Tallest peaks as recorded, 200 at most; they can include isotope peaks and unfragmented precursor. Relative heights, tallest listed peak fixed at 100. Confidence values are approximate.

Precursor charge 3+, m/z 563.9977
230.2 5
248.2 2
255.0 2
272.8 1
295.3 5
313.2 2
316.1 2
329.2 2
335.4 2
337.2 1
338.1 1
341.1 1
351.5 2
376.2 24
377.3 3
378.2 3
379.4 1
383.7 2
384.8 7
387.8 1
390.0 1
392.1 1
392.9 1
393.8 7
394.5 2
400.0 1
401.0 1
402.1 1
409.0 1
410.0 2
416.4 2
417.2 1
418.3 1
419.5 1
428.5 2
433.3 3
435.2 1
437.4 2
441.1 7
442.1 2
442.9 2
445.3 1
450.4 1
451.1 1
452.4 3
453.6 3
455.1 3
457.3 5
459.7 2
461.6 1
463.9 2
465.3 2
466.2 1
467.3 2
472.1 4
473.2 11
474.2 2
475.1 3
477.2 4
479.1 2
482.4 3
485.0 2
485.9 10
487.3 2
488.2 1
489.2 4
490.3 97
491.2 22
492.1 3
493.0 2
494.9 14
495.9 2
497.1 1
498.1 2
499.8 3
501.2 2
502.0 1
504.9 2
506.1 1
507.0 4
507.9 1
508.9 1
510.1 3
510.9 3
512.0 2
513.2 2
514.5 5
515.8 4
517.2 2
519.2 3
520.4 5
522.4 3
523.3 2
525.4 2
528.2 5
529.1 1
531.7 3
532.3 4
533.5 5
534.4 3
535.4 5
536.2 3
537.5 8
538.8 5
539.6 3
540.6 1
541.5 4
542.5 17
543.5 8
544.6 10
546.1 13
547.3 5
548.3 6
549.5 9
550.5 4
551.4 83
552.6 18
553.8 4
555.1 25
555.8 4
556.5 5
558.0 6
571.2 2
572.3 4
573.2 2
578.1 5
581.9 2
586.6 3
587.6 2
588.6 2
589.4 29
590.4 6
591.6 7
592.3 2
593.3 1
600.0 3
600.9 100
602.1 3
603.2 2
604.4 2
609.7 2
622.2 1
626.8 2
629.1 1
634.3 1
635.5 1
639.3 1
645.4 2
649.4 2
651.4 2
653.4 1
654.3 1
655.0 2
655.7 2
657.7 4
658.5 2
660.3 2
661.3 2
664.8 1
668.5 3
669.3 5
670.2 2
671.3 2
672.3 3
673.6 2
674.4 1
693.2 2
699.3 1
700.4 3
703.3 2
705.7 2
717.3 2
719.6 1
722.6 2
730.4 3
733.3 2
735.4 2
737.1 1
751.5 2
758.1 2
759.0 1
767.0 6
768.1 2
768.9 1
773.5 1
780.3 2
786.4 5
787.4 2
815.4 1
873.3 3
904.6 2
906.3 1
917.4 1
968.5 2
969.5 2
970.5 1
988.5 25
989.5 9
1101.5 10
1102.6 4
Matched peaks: 376.2 is y1; 490.3 is y2; 589.4 is y3; 329.2 is b1; 786.4 is b5; 873.3 is b6; 988.5 is b7; 494.9 is b7²⁺; 1101.5 is b8; 551.4 is b8²⁺; 600.9 is b9²⁺; 473.2 is y2-NH3; 485.9 is b7-H2O²⁺; 542.5 is b8-H2O²⁺; 377.3 is y1+i; 474.2 is y2-NH3+i; 491.2 is y2+i; 590.4 is y3+i; 787.4 is b5+i; 989.5 is b7+i; 1102.6 is b8+i
Interpretation: [TMT6plex]-VLNTESDLVNK[TMT6plex]
Match probability: 99%
Modifications: a TMT 6/10/11-plex tag on the N-terminus and a TMT 6/10/11-plex tag on K11
Molecular formula: C68[13C]8H130N16[15N]2O24
Mass error: -0.1 ppm
Order taken from the database: L2-E5

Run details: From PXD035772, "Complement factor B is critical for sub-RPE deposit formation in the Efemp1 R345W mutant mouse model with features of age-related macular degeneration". Derived from Mus musculus. Protease for the digest: trypsin. Note that the data were acquired on Orbitrap Fusion Lumos with CID fragmentation. Fragments were measured at unit resolution, so match them within 0.5 m/z.